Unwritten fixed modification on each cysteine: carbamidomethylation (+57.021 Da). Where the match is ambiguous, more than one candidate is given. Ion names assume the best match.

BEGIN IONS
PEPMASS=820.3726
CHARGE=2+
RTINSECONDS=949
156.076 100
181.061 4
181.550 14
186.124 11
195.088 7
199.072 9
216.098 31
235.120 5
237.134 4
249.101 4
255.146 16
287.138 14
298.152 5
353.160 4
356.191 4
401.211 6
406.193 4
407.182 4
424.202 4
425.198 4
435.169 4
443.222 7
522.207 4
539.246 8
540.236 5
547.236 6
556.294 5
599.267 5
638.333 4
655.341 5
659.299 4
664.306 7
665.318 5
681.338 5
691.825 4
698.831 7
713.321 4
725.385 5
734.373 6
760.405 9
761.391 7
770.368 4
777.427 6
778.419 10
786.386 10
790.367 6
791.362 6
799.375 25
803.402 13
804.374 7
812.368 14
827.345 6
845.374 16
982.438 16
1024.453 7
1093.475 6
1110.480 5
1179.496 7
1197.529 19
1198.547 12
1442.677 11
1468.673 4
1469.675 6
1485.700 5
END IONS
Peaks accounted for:
- 156.08: y1
- 195.09: int(HG)
- 199.07: b2-NH3
- 216.10: b2
- 237.13: y2-H2O
- 255.15: y2
- 287.14: b3
- 356.19: y3
- 443.22: y4
- 547.24: y10-NH3²⁺
- 599.27: b11²⁺
- 659.30: y6
- 827.35: y8-H2O
- 845.37: y8
- 982.44: y9
- 1093.48: y10-NH3
- 1110.48: y10
- 1179.50: b11-H2O
- 1197.53: b11
Peptide candidates:
1. SQARSQHGESESTVH, probability 98%
Modified residues: none; Share of listed intensity explained: 48%; Taxon: Homo sapiens; Measured neutral mass: 1638.731 Da

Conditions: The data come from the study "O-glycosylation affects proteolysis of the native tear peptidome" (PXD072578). The origin of the sample is Homo sapiens. Experimental condition: material: tear fluid; extract: endogenous peptides (10 kDa filtrate). Proteolytic digestion was not part of the sample preparation. The instrument in this experiment was Orbitrap Eclipse; ions were fragmented by HCD.